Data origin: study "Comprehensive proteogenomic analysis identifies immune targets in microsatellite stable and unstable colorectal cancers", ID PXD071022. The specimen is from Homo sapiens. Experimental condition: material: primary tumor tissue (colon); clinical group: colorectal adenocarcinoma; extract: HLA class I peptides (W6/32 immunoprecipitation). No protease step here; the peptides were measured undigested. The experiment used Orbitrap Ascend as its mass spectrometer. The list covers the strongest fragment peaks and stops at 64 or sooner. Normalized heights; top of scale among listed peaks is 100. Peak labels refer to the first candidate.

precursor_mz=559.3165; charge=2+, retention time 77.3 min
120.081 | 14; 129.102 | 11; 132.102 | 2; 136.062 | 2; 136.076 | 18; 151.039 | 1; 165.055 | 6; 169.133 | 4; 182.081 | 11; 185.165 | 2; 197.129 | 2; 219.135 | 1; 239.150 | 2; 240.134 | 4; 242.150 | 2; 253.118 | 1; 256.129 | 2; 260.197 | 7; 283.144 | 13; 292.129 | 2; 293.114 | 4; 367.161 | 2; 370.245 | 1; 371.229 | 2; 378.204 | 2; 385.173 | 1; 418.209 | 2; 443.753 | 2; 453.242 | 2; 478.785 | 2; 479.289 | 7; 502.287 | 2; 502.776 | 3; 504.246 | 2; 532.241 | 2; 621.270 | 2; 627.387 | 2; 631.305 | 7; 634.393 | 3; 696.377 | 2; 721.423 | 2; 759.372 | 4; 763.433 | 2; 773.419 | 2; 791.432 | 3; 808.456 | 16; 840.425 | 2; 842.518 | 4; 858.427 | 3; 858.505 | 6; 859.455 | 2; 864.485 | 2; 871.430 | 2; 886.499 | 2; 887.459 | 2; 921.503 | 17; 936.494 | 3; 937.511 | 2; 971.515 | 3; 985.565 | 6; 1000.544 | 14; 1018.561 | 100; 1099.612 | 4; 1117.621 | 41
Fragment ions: 132.102 -> y1 | 260.197 -> y2 | 634.393 -> y5 | 763.433 -> y6 | 864.485 -> y7 | 921.503 -> y8 | 1018.561 -> y9 | 197.129 -> b2 | 631.305 -> b6 | 858.427 -> b8 | 370.245 -> y3-H2O | 371.229 -> y3-NH3 | 1000.544 -> y9-H2O | 840.425 -> b8-H2O | 169.133 -> a2 | 1117.621 -> parent | 256.129 -> int PGT | 385.173 -> int PGTE | 504.246 -> int EFVQ | 532.241 -> int PGTEF | 120.081 -> immonium F
Hits:
#1 VPGTEFVQKL - 99%
Molecular formula: C52H84N12O15 | Precursor error: +0.5 ppm | Share of listed intensity explained: 57% | Bond coverage: 8 of 9 | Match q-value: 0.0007 | Protein: Mitogen-activated protein kinase 13 (MAPK13, O15264) | Protein positions: 241-250 | Precursor neutral mass: 1116.618 Da